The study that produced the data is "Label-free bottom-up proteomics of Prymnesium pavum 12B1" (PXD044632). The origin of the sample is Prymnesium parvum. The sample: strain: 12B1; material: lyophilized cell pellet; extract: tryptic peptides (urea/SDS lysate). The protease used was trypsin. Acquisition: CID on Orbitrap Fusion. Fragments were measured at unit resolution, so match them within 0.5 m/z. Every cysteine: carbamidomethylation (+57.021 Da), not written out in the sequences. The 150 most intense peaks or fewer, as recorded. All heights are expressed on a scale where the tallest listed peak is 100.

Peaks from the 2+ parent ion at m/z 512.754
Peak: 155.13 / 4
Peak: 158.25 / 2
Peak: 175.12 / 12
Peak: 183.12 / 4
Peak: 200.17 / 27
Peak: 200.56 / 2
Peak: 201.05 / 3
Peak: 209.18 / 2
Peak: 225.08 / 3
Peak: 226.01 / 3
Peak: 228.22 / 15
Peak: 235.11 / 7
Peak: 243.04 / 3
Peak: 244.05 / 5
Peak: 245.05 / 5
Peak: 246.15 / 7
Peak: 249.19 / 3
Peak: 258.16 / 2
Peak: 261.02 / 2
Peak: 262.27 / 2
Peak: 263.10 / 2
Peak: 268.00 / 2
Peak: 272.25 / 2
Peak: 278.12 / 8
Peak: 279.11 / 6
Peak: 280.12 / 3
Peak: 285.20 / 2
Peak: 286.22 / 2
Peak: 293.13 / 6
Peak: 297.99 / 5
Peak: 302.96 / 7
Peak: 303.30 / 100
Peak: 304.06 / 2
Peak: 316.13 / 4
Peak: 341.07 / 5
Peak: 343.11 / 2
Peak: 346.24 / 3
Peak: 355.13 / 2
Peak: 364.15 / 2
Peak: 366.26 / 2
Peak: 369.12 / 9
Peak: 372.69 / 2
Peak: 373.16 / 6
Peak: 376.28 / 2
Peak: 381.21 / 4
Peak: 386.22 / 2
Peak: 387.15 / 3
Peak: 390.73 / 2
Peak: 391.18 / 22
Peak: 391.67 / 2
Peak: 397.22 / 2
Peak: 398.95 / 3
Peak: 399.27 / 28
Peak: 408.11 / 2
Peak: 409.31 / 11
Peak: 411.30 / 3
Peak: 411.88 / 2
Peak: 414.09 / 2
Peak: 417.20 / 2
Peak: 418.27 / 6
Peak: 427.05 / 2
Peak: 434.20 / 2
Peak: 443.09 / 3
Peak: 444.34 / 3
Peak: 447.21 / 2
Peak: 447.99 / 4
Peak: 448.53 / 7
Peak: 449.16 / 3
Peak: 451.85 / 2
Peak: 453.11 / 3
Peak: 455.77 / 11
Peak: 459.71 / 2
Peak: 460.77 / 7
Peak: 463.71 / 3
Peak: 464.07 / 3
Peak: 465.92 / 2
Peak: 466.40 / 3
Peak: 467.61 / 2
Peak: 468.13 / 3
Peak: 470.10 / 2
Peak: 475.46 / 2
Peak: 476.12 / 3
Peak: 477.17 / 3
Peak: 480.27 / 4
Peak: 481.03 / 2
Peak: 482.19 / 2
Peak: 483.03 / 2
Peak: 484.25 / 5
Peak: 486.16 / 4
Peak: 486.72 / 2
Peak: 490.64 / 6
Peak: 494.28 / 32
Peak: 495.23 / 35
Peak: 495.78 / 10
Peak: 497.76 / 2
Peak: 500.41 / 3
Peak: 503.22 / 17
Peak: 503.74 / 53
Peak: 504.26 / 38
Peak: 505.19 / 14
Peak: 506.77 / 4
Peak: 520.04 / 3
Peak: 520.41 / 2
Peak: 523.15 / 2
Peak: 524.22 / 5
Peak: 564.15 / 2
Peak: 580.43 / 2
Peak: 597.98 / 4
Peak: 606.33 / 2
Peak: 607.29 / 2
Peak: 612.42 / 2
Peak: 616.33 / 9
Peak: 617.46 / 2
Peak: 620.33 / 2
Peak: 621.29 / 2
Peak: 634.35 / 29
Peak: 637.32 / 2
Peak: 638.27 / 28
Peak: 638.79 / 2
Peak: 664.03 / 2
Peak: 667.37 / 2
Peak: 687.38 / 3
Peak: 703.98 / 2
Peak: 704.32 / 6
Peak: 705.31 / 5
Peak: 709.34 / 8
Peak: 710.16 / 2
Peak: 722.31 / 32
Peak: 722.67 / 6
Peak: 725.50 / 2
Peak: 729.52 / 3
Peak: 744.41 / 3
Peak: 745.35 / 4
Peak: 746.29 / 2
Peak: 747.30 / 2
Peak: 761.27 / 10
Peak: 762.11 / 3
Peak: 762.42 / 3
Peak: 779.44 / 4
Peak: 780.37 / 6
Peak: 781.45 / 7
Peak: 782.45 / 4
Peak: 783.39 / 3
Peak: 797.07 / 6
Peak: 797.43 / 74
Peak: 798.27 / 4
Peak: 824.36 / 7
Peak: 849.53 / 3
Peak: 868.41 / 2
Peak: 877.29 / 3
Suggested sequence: NLYESDKR
Probability correct: 99%
Modifications: none | Calculated monoisotopic mass: 1023.4985 Da | Intensity explained: 45% | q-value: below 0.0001 | Species: Prymnesium parvum | Precursor neutral mass: 1023.493 Da | Residues the ladder does not order: E4-S5
Peak annotations:
- 303.30: y(2)
- 797.43: y(6)
- 503.74: precursor-H2O^2+
- 722.31: b(6)
- 634.35: y(5)
- 399.27: y(6)^2+
- 200.17: a(2)
- 391.18: b(3)
- 503.22: b(4)-NH3
- 228.22: b(2)
- 175.12: y(1)
- 455.77: y(7)^2+
- 616.33: y(5)-H2O
- 780.37: y(6)-NH3
- 704.32: b(6)-H2O
- 373.16: b(3)-H2O
- 418.27: y(3)
- 798.27: y(6) isotope
- 286.22: y(2)-NH3
- 607.29: b(5)
- 617.46: y(5)-H2O isotope